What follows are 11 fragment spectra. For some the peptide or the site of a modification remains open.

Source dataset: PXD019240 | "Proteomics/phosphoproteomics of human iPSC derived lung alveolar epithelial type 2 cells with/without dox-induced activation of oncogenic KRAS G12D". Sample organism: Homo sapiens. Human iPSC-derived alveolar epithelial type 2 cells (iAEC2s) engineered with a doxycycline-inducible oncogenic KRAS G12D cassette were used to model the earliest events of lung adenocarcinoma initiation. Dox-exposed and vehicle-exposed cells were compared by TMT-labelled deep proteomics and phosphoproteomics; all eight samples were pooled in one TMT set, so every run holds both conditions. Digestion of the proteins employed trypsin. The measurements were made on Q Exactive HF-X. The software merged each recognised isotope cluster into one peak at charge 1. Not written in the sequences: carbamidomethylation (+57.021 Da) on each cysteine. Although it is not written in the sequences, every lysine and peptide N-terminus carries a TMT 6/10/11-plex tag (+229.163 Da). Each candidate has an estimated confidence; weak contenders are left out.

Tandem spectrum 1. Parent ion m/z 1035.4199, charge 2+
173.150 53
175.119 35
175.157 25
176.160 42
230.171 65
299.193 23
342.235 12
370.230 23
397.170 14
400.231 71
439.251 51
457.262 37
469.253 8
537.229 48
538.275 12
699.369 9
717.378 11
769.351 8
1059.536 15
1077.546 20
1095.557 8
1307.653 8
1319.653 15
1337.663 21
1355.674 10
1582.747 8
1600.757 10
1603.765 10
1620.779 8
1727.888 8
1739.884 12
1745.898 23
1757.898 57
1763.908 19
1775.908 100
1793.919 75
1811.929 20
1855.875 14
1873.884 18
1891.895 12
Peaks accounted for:
y1: 175.119
y3: 400.231
b1: 397.170
y4-H3PO4: 469.253
y10-H3PO4: 1077.546
y12-H3PO4: 1337.663
b2-H3PO4: 370.230
b3-H3PO4: 537.229
cleaved tag: 230.171
Candidate: S(ph)AS(ph)PYPSHSLSS(ph)PQR (75%) or S(ph)ASPYPSHSLS(ph)S(ph)PQR (5%) or none of these (20%)
The fragments leave the site open.

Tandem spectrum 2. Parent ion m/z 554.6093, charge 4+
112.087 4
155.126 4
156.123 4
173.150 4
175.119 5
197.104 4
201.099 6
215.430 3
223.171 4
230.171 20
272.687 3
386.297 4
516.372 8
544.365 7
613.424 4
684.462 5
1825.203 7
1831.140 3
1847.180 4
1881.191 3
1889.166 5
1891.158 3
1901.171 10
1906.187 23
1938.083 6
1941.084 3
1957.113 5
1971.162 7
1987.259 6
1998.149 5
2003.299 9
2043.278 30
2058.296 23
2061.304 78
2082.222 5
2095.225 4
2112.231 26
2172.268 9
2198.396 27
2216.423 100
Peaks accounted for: no ion series assigned
Candidate: no reliable match

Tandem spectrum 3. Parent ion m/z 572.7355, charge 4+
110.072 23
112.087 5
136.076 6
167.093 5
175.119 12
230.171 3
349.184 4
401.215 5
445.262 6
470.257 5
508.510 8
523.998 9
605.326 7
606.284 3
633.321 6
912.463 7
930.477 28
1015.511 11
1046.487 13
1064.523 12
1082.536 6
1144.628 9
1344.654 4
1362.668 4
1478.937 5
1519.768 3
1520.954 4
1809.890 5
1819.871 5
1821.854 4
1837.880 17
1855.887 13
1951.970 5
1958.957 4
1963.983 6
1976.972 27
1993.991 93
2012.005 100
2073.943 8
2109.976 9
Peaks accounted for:
y1: 175.119
y3: 349.184
y5: 606.284
y8: 930.477
y8-H2O: 912.463
b4-H3PO4: 470.257
b5-H3PO4: 633.321
H immonium: 110.072
R-NH3 immonium: 112.087
Y immonium: 136.076
cleaved tag: 230.171
Candidate: GGS(ph)GYHS(ph)RS(ph)PARQESSR (85%) or none of these (15%)
Elemental formula: C80[13C]4H138N30[15N]O38P3
Calculated mass: 2286.9136 Da
Precursor error: -0.3 ppm
Share of listed intensity explained: 20%
Bond coverage: 4 of 16
From protein: Serine/arginine repetitive matrix protein 2 (SRRM2, Q9UQ35)
Protein's organism: Homo sapiens

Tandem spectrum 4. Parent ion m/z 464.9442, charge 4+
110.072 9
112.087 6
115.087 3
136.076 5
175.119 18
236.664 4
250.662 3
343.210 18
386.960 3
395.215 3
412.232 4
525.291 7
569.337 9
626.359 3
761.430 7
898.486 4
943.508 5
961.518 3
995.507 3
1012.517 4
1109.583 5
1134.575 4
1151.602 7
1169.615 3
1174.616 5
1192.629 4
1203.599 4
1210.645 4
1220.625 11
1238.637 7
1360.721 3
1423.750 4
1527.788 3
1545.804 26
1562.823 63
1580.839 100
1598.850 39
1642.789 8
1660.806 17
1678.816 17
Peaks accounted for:
y1: 175.119
y3: 343.210
b3^2: 250.662
y4-H3PO4: 412.232
b4-H3PO4: 569.337
b5-H3PO4: 626.359
b6-H3PO4^2: 395.215
H immonium: 110.072
R-NH3 immonium: 112.087
Y immonium: 136.076
Candidate: RGGS(ph)GYHS(ph)RS(ph)PAR (55%) or RGGS(ph)GY(ph)HSRS(ph)PAR (20%) or RGGSGY(ph)HS(ph)RS(ph)PAR (5%) or none of these (20%)
The fragments leave the site open.
From protein: Serine/arginine repetitive matrix protein 2 (SRRM2, Q9UQ35)
Protein's organism: Homo sapiens

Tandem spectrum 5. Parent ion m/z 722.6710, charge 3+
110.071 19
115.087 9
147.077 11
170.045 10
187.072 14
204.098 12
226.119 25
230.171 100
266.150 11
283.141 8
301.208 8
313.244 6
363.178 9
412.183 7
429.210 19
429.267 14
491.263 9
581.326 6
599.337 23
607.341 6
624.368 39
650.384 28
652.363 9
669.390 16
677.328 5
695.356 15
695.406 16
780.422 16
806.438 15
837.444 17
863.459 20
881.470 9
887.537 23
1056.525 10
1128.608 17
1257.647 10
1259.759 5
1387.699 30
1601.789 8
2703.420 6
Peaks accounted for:
y1: 147.077
y2: 204.098
y4: 429.210
y10: 1056.525
b1: 301.208
b2: 429.267
y2-NH3: 187.072
y4-NH3: 412.183
y7-NH3: 677.328
b4-H3PO4: 599.337
b7-H3PO4: 881.470
internal PPA: 266.150
internal PQG: 283.141
internal PQH: 363.178
internal PPAPQ: 491.263
H immonium: 110.071
cleaved tag: 230.171
Candidate: AQTS(ph)PQGMPQHPPAPQGQ (75%) or AQT(ph)SPQGMPQHPPAPQGQ (15%)
The fragments leave the site open.
From protein: Far upstream element-binding protein 1 (FUBP1, Q96AE4)
Protein's organism: Homo sapiens

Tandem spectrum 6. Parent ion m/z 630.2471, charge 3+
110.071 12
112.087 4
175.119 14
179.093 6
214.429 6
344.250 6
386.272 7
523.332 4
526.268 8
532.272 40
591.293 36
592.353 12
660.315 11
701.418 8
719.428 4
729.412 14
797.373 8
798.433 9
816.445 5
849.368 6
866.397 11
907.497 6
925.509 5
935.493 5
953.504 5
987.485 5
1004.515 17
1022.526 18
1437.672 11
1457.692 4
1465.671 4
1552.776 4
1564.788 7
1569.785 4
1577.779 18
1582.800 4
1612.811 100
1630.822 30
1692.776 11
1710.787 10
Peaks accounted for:
y1: 175.119
y5: 591.293
b1: 386.272
b2: 523.332
y6-H3PO4: 660.315
y7-H3PO4: 797.373
b3-H3PO4: 592.353
b4-H3PO4: 729.412
H immonium: 110.071
R-NH3 immonium: 112.087
Candidate: RHS(ph)HS(ph)HS(ph)PMSTR (80%) or none of these (20%)

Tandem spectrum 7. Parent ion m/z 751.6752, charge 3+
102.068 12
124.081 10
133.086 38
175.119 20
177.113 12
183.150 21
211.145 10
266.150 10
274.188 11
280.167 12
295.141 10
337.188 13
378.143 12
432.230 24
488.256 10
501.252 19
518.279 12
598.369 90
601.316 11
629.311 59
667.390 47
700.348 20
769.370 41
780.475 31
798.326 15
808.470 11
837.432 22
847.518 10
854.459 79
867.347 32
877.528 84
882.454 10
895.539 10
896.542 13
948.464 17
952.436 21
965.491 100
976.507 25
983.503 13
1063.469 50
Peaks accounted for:
y1: 175.119
y2: 274.188
y5: 598.369
y8^2: 488.256
b2: 432.230
b5: 798.326
y6-H3PO4: 667.390
y7-H3PO4: 780.475
y8-H3PO4: 877.528
b3-H3PO4: 501.252
b4-H3PO4: 629.311
b5-H3PO4: 700.348
b6-H3PO4: 867.347
internal PL-CO: 183.150
internal PL: 211.145
internal PLS(ph): 378.143
Candidate: SDS(ph)QAS(ph)LTVPLS(ph)PQVVR (75%) or SDS(ph)QASLT(ph)VPLS(ph)PQVVR (20%)
The fragments leave the site open.
From protein: Guanine nucleotide exchange protein SMCR8 (SMCR8, Q8TEV9)
Protein's organism: Homo sapiens

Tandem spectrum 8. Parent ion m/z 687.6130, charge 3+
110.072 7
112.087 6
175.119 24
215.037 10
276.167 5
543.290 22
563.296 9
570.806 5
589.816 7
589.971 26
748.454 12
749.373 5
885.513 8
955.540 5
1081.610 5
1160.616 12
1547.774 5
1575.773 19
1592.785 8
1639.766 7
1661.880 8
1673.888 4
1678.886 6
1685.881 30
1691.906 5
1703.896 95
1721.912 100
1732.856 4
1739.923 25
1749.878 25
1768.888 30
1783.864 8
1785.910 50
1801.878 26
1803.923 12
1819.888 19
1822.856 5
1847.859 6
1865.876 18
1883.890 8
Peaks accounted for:
y1: 175.119
y2: 276.167
y5-CH4SO: 543.290
b4-H3PO4: 748.454
b5-H3PO4: 885.513
H immonium: 110.072
R-NH3 immonium: 112.087
Candidate: RRHS(ph)HS(ph)HS(ph)PM(ox)STR (20%) or RRHS(ph)HSHS(ph)PM(ox)S(ph)TR (15%) or RRHSHS(ph)HS(ph)PM(ox)S(ph)TR (10%) or RRHS(ph)HS(ph)HSPM(ox)S(ph)TR (5%) or none of these (50%)
The fragments leave the site open.

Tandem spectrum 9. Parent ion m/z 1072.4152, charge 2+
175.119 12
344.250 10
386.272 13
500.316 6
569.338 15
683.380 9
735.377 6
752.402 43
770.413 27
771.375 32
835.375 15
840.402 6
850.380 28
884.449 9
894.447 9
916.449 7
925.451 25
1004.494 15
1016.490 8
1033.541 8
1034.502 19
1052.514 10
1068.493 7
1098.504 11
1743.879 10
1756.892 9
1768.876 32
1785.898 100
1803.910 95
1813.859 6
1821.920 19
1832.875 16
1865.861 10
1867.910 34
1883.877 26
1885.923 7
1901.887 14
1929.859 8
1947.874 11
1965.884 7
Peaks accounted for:
y1: 175.119
y7: 835.375
b1: 386.272
b2: 500.316
y7-CH4SO: 771.375
y10-H3PO4: 1098.504
b3-H3PO4: 569.338
b4-H3PO4: 683.380
b5-H3PO4: 850.380
Candidate: RNS(ph)NS(ph)PPS(ph)PSSM(ox)NQR (85%) or none of these (15%)
Elemental formula: C72[13C]4H130N26[15N]O37P3S
Calculated mass: 2142.8159 Da
Precursor error: -0.0 ppm
Share of listed intensity explained: 19%
Bond coverage: 4 of 14
From protein: Interferon regulatory factor 2-binding protein 2 (IRF2BP2, Q7Z5L9)
Protein's organism: Homo sapiens

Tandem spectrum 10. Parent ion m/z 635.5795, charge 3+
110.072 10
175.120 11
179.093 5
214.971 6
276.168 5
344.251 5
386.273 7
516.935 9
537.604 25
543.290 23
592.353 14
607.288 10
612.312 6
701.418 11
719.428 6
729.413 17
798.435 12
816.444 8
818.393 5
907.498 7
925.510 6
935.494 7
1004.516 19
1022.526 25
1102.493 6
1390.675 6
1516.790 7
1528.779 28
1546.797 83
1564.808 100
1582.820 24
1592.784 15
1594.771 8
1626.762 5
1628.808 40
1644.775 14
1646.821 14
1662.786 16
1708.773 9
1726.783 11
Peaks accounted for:
y1: 175.120
y2: 276.168
y5: 607.288
b1: 386.273
y5-CH4SO: 543.290
b3-H3PO4: 592.353
b4-H3PO4: 729.413
H immonium: 110.072
Candidate: RHS(ph)HS(ph)HS(ph)PM(ox)STR (50%) or RHS(ph)HSHS(ph)PM(ox)S(ph)TR (10%) or none of these (40%)
The fragments leave the site open.

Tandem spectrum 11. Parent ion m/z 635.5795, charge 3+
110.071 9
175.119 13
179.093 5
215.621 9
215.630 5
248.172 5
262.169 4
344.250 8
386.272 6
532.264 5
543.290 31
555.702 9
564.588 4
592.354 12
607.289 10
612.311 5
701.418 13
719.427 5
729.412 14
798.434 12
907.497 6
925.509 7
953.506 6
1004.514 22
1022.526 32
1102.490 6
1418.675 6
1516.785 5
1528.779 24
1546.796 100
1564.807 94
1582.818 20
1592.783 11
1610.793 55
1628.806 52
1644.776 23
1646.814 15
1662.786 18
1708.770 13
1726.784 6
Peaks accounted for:
y1: 175.119
y5: 607.289
b1: 386.272
b2^2: 262.169
y5-CH4SO: 543.290
b3-H3PO4: 592.354
b4-H3PO4: 729.412
H immonium: 110.071
Candidate: RHS(ph)HS(ph)HS(ph)PM(ox)STR (75%) or none of these (25%)